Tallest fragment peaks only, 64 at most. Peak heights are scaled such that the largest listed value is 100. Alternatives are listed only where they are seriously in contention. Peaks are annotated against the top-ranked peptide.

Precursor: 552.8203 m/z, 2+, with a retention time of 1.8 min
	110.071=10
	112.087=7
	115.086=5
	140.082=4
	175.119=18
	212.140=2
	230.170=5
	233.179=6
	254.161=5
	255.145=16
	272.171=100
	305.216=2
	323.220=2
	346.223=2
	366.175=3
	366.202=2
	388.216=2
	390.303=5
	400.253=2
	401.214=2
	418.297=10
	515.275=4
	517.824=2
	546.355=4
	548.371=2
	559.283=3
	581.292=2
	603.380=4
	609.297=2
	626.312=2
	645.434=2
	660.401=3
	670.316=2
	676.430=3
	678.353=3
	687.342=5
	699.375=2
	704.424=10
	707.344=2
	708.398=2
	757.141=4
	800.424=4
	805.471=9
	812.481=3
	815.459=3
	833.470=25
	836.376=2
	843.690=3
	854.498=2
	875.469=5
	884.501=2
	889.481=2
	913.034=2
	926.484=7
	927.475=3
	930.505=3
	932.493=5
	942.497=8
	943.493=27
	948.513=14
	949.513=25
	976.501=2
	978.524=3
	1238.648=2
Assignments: y(1) +R 175.119, y(2) +P 272.171, y(3) +E 401.214, y(5) +GT 559.283, y(6) +Q 687.342, b(1) +[+304.2071]-L 418.297, b(2) +Q 546.355, b(3) +G 603.380, b(4) +T 704.424, b(5) +E 833.470, y(2)-H2O 254.161, y(2)-NH3 255.145, y(6)-NH3 670.316, b(5)-H2O 815.459, a(1) 390.303, a(4) 676.430, a(5) 805.471, Imm-R-NH3 112.087, cleaved tag 305.216
Interpretation: [+304.2071]-LQGTEPR
Est. probability: 0.99
Calculated monoisotopic mass: 1103.6260 Da | Mass error: +0.1 ppm | Matched intensity: 54% | Backbone bonds with an ion: 6 of 6 | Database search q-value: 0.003 | Protein match: Kinesin light chain 4 (KLC4, Q9NSK0) | Precursor neutral mass: 1103.626 Da

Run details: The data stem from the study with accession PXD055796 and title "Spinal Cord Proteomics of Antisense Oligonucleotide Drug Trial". Sample organism: Homo sapiens. Sample details: run type: fraction series; material: spinal cord tissue; extract: high-pH reversed-phase peptide fraction; fraction: 62. The proteins underwent trypsin digestion. Acquired on Orbitrap Astral with HCD.